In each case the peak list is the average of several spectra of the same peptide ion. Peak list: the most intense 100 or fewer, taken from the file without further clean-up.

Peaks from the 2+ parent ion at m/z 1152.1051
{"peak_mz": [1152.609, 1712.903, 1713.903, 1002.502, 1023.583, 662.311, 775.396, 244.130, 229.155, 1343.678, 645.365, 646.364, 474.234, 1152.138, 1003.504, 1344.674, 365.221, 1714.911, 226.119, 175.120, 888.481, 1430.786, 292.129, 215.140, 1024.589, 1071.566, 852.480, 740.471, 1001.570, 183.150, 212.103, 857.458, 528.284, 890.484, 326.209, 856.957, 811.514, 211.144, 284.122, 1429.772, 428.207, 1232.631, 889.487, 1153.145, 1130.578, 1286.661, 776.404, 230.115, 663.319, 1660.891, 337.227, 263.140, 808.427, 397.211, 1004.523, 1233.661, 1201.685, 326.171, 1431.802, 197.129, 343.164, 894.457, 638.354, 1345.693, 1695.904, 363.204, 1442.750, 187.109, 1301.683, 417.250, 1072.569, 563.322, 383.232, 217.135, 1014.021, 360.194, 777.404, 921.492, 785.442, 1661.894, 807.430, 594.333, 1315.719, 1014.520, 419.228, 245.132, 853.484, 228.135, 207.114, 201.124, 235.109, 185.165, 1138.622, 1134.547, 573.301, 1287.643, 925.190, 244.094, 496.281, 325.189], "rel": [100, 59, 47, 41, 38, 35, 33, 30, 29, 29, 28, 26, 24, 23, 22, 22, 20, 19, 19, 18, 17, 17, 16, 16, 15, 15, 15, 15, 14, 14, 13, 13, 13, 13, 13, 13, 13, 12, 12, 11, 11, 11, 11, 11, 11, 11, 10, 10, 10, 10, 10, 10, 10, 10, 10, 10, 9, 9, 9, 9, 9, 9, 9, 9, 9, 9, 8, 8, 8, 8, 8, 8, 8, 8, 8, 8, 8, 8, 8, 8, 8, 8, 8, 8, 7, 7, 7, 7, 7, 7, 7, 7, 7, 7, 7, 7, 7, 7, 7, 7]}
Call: AYGVSLPWNNSLLIIGGESAGGK
Reliability: very strong
Modified residues: none; Elemental formula: C104H163N27O32; Intensity explained: 32%; Bond coverage: 12 of 22; Order not fixed by the main ion series: A1-Y2, V4-L6, S11-L12, G16-E18, S19-K23
Peak assignments:
m/z 187.109: y_2-NH3
m/z 207.114: a_2
m/z 228.135: internal IGG
m/z 235.109: b_2
m/z 244.094: internal GGE
m/z 244.130: y_3-NH3
m/z 245.132: y_3-NH3 iso1
m/z 292.129: b_3
m/z 419.228: y_5
m/z 573.301: b_6-H2O
m/z 662.311: y_8
m/z 663.319: y_8 iso1
m/z 775.396: y_9
m/z 776.404: y_9 iso1
m/z 777.404: y_9 iso2
m/z 808.427: y_16²⁺
m/z 856.957: y_17²⁺
m/z 857.458: y_17²⁺ iso1
m/z 888.481: y_10
m/z 889.487: y_10 iso1
m/z 1001.570: y_11
m/z 1201.685: y_13
m/z 1315.719: y_14
m/z 1429.772: y_15
m/z 1430.786: y_15 iso1
m/z 1431.802: y_15 iso2
m/z 1695.904: y_17-NH3
m/z 1712.903: y_17
m/z 1713.903: y_17 iso1
m/z 1714.911: y_17 iso2

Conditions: Taxon: Escherichia coli. These are HCD spectra.